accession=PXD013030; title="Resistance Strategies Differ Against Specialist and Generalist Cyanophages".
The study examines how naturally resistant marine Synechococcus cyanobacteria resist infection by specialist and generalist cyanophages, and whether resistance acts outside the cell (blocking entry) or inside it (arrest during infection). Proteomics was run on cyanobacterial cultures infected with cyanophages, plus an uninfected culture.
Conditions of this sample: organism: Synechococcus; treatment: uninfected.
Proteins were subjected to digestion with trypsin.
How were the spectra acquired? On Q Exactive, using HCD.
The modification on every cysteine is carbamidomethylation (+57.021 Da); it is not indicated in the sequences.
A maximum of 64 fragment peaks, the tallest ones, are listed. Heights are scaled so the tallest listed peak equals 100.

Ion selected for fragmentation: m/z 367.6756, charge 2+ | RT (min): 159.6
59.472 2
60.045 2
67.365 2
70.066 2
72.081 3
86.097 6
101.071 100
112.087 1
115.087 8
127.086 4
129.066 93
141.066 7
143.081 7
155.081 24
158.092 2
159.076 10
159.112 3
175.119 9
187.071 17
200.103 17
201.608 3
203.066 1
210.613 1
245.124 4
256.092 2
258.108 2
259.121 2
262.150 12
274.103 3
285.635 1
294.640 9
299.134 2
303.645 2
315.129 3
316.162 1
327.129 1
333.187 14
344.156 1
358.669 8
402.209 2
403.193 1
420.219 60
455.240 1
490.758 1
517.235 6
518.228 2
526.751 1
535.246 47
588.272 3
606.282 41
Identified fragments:
ion	m/z
y1	175.119
y2	262.150
y3	333.187
y4	420.219
y4++	210.613
y5	535.246
y6	606.282
y6++	303.645
b2	129.066
b3	200.103
b4	315.129
y1-NH3	158.092
y2-NH3	245.124
y3-NH3	316.162
y4-H2O	402.209
y4-NH3	403.193
y4-H2O++	201.608
y5-H2O	517.235
y5-H2O++	259.121
y6-H2O	588.272
y6-H2O++	294.640
a2	101.071
parent-H2O++	358.669
int. AA-CO	115.087
int. SA-H2O	141.066
int. AA	143.081
int. SA	159.076
int. AD	187.071
int. DS	203.066
int. ADS-H2O	256.092
int. AAD	258.108
int. ADS	274.103
imm(S)	60.045
imm(R-NH3)	112.087
Match: GAADSASR
Assignment confidence: very strong
Other possibilities: none
Modifications: none | Matched intensity: 90% | Backbone bonds with an ion: 6 of 7 | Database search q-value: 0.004 | Measured neutral mass: 733.337 Da | Order taken from the database: G1-A2